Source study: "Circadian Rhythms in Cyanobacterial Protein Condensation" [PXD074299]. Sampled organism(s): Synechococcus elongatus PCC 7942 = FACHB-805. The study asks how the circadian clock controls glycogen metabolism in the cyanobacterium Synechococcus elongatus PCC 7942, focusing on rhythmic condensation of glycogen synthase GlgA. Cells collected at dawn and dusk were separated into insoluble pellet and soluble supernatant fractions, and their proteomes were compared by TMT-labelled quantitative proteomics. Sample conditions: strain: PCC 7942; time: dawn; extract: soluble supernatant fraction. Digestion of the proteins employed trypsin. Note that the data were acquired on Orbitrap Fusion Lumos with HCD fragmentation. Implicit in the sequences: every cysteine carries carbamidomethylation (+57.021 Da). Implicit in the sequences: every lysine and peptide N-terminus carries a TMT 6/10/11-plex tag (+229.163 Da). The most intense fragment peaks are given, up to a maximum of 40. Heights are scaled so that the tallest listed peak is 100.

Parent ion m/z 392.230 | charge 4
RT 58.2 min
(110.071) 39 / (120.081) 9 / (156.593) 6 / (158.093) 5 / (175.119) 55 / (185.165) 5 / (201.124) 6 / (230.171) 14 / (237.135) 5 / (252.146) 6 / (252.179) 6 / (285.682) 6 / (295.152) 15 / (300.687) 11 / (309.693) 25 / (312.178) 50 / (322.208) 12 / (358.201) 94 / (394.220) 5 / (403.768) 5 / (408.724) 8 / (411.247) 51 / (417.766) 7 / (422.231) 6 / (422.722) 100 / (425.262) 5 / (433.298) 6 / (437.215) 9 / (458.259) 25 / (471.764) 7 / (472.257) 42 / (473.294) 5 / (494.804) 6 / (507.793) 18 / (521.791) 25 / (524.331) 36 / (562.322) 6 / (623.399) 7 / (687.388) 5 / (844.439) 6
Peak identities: 110.071 imm(H) | 156.593 y2^2+ | 158.093 y1-NH3 | 175.119 y1 | 230.171 tag ion | 237.135 int(VH) | 295.152 y2-NH3 | 300.687 b3^2+ | 312.178 y2 | 358.201 b4^2+ | 394.220 y3-NH3 | 411.247 y3 | 422.722 b5^2+ | 472.257 b6^2+ | 521.791 b7^2+ | 524.331 y4 | 623.399 y5 | 687.388 b10-H2O^2+ | 844.439 b5
Peptide: VRDN[Deamidated]EVVLVHR
Conf.: firm
Could also be: n/a
Mods: deamidation on N4 | Monoisotopic mass: 1564.8888 Da | Share of listed intensity explained: 75% | Backbone bonds with an ion: 8 of 10 | Organism: Synechococcus elongatus | Measured neutral mass: 1564.891 Da | Order not fixed by the main ion series: V1-D3